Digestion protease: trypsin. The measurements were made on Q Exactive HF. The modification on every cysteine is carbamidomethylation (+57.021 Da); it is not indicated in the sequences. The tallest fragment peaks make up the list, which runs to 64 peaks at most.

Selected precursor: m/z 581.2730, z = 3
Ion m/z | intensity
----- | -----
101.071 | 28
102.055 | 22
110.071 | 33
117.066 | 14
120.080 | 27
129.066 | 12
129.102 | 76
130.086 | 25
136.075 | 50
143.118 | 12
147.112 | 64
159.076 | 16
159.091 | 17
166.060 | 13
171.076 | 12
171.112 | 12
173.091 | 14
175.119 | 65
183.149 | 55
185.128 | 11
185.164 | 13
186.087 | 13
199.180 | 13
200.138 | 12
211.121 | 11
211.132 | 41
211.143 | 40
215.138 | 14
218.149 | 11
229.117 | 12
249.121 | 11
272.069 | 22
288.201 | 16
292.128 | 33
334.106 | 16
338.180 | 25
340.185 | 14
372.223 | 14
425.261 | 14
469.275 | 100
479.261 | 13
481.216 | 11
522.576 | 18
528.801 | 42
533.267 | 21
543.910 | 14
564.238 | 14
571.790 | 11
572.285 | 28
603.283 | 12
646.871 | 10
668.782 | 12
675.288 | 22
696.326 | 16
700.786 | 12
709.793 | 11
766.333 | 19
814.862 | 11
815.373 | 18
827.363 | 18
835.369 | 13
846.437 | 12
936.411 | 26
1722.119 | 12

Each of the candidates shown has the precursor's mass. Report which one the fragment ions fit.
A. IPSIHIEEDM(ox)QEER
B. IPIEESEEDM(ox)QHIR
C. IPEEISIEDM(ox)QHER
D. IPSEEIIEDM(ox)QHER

B

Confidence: 0.99
Fragment assignments: 101.07 imm(Q), 102.06 imm(E), 110.07 imm(H), 175.12 y1, 183.15 a2, 211.14 b2, 288.20 y2, 340.19 internal PIE, 425.26 y3, 700.79 y11-H2O++, 709.79 y11++, 766.33 y12++, 814.86 y13++, 815.37 y6